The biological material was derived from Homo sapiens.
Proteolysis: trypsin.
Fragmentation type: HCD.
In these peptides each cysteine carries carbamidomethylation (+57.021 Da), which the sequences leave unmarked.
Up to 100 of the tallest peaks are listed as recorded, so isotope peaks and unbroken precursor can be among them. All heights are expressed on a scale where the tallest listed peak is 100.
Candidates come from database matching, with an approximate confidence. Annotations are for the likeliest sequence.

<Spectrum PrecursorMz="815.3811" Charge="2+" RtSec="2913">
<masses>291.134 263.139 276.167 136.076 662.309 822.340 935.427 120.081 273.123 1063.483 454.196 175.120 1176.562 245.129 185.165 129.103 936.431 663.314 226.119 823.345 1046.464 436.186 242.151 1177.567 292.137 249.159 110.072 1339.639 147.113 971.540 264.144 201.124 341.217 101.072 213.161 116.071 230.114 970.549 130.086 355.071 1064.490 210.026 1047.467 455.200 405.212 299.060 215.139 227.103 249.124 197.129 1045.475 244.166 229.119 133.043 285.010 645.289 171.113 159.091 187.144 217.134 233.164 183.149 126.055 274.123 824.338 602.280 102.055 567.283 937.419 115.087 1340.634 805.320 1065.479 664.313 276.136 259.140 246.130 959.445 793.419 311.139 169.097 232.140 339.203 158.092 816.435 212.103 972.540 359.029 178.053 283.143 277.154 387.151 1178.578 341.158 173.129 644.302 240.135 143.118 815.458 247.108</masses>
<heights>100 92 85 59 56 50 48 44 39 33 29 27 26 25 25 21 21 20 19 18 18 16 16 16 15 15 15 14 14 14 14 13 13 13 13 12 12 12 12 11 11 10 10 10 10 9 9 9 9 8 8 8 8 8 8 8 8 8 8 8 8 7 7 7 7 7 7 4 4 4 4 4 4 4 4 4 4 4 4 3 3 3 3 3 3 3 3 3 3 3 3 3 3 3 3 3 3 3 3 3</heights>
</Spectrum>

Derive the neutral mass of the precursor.
1628.748 Da, calculated as (m/z − 1.00728) × 2.

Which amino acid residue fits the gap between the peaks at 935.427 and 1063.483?
The spacing comes out at 128.056. That corresponds to glutamine (Q), residue mass 128.059.

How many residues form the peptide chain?
13 residues.

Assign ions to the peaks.
175.120: y1 +R; 276.167: y2 +T; 662.309: y6; 822.340: y7 +C; 935.427: y8 +L; 1063.483: y9 +Q; 1176.562: y10 +L; 1339.639: y11 +Y; 291.134: b2 +[+42.0106]-TF; 454.196: b3 +Y; 567.283: b4 +L; 158.092: y1-17; 259.140: y2-17; 644.302: y6-18; 645.289: y6-17; 805.320: y7-17; 1045.475: y9-18; 1046.464: y9-17; 273.123: b2-18; 436.186: b3-18; 116.071: a1; 263.139: a2; 242.151: int(LQ); 249.159: int(YL-28); 274.123: int(LC); 277.154: int(YL); 283.143: int(FY-28); 311.139: int(FY); 387.151: int(PSSD); 405.212: int(YLQ); 101.072: imm(Q); 120.081: imm(F); 133.043: imm(C(cam)); 136.076: imm(Y); 264.144: a2 iso1; 292.137: b2 iso1; 455.200: b3 iso1; 663.314: y6 iso1; 664.313: y6 iso2; 823.345: y7 iso1; 936.431: y8 iso1; 1047.467: y9-17 iso1; 1064.490: y9 iso1; 1177.567: y10 iso1; 1178.578: y10 iso2; 1340.634: y11 iso1

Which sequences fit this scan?
[+42.0106]-TFYLQLCPSSDTR
Chance of being right: 0.99
Could also be: none in contention